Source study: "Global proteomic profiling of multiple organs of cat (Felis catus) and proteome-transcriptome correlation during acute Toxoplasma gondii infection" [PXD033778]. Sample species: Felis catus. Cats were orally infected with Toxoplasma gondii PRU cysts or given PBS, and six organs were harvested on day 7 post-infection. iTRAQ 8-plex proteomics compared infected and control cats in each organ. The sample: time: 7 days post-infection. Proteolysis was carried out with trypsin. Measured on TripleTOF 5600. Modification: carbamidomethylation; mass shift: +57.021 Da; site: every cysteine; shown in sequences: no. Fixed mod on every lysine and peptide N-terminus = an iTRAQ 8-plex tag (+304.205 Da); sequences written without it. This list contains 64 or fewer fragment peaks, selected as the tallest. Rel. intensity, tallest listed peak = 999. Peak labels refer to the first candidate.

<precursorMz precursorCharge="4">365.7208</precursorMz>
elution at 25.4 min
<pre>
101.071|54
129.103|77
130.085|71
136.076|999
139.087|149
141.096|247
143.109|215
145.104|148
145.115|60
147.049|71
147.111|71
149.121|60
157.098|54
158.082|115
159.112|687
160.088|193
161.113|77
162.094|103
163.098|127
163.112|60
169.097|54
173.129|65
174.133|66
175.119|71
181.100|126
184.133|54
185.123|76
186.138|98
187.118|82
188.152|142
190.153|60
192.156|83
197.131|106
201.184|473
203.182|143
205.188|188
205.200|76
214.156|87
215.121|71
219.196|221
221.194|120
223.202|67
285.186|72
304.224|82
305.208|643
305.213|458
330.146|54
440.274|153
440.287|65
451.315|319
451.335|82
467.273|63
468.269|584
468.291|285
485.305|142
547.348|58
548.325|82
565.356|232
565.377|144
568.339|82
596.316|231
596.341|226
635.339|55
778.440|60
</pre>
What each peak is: 451.315: y1 +K | 565.356: y2 +N | 468.269: b1 +Y | 596.341: b2 +Q | 547.348: y2-H2O | 548.325: y2-NH3 | 778.440: b4-H2O | 440.287: a1 | 568.339: a2 | 101.071: imm(Q) | 136.076: imm(Y) | 305.213: cleaved tag
Peptide: YQLSVNK
Confidence in the match: 95%
Modified residues: only the fixed ones
Calculated mass: 1458.8656 Da
Precursor mass error: -7.9 ppm
Intensity explained: 31%
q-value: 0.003
Observed mass: 1458.854 Da
Stretches of unproven order: L3-V5